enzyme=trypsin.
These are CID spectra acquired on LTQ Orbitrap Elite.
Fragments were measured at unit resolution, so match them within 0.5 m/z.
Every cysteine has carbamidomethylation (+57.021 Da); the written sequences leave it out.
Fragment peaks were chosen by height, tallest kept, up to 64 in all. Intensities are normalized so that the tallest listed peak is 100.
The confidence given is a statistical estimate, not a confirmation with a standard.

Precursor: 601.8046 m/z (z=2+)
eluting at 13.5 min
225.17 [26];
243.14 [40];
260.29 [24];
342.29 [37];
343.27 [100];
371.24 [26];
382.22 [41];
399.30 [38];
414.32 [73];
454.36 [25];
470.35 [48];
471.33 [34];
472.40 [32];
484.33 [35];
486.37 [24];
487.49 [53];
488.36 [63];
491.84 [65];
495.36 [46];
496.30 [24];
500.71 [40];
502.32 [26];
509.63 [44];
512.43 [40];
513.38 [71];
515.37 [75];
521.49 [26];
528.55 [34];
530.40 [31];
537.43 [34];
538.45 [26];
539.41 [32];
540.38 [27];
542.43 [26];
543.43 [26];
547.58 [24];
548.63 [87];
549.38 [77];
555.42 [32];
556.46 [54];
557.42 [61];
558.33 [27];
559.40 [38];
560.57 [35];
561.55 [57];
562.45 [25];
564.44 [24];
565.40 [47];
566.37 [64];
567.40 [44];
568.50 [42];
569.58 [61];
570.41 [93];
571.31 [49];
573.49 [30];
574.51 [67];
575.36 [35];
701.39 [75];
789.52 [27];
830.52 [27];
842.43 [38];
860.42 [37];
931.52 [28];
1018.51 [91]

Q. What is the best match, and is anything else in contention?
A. AISTEDATAPAR (99%)

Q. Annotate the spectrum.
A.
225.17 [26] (none);
243.14 [40] (none);
260.29 [24] (none);
342.29 [37] (none);
343.27 [100] (y3);
371.24 [26] (none);
382.22 [41] (none);
399.30 [38] (none);
414.32 [73] (y4);
454.36 [25] (none);
470.35 [48] (none);
471.33 [34] (none);
472.40 [32] (none);
484.33 [35] (b5-H2O);
486.37 [24] (none);
487.49 [53] (none);
488.36 [63] (none);
491.84 [65] (none);
495.36 [46] (none);
496.30 [24] (none);
500.71 [40] (none);
502.32 [26] (b5);
509.63 [44] (none);
512.43 [40] (none);
513.38 [71] (none);
515.37 [75] (y5);
521.49 [26] (none);
528.55 [34] (none);
530.40 [31] (none);
537.43 [34] (none);
538.45 [26] (none);
539.41 [32] (none);
540.38 [27] (none);
542.43 [26] (none);
543.43 [26] (none);
547.58 [24] (none);
548.63 [87] (none);
549.38 [77] (none);
555.42 [32] (none);
556.46 [54] (none);
557.42 [61] (none);
558.33 [27] (none);
559.40 [38] (none);
560.57 [35] (none);
561.55 [57] (none);
562.45 [25] (none);
564.44 [24] (none);
565.40 [47] (none);
566.37 [64] (y11++);
567.40 [44] (none);
568.50 [42] (none);
569.58 [61] (none);
570.41 [93] (none);
571.31 [49] (none);
573.49 [30] (none);
574.51 [67] (none);
575.36 [35] (none);
701.39 [75] (y7);
789.52 [27] (b8);
830.52 [27] (y8);
842.43 [38] (none);
860.42 [37] (b9);
931.52 [28] (y9);
1018.51 [91] (y10)

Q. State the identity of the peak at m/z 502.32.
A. m/z 502.32, ion b5, the first 5 residues (AISTE), charge 1+.

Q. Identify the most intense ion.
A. The peak at m/z 343.27 belongs to y3, i.e. the last 3 residues (PAR), charge 1+.

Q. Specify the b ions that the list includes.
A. b5, b8 and b9.

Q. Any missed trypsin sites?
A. None were missed.